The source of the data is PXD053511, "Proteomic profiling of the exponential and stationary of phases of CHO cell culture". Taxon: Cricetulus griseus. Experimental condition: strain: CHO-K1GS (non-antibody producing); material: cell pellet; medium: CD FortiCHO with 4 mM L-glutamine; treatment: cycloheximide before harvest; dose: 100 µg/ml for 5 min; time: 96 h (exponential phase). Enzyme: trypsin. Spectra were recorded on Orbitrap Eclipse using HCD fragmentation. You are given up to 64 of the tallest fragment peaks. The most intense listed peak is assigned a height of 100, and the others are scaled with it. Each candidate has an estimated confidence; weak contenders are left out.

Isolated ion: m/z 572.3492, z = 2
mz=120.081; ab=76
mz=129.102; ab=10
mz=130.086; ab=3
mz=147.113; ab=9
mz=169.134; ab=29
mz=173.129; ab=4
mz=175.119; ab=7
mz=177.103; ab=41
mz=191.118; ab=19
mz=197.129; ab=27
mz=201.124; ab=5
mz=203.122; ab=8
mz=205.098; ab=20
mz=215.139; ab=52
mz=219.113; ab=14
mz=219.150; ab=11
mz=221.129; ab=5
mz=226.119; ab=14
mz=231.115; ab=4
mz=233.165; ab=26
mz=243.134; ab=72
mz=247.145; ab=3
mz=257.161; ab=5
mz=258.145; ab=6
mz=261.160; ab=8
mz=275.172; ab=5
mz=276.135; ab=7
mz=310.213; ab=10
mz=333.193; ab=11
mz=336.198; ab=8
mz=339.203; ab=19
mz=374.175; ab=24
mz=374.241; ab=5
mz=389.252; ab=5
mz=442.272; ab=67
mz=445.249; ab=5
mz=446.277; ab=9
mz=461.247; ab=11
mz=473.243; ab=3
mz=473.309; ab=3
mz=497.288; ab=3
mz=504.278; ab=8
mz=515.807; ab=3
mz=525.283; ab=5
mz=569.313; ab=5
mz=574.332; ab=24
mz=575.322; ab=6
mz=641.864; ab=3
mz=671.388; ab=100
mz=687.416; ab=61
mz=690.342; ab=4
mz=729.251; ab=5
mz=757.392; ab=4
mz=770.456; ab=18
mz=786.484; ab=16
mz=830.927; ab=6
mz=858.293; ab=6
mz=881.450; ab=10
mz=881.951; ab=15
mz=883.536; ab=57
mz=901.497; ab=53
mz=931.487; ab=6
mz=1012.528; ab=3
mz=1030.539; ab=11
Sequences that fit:
- LFPVLLNTAR | 99%
Molecular formula: C54H90N14O13 | Mass error: +2.3 ppm | Bond coverage: 7 of 9 | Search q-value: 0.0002 | Measured neutral mass: 1142.684 Da | Order taken from the database: N7-A9
Fragment matches: 120.081 [imm F]; 175.119 [y1]; 233.165 [a2]; 261.160 [b2]; 310.213 [int PVL]; 442.272 [y8 2+]; 461.247 [y4]; 515.807 [y9 2+]; 574.332 [y5]; 687.416 [y6]; 786.484 [y7]; 883.536 [y8]
Likely also present: LEMVPQIWK [z=2] - 147.113 [y1]; 243.134 [b2]; 333.193 [y2]; 374.175 [b3]; 446.277 [y3]; 473.243 [b4]; 671.388 [y5]; 770.456 [y6]; 901.497 [y7]; 1030.539 [y8]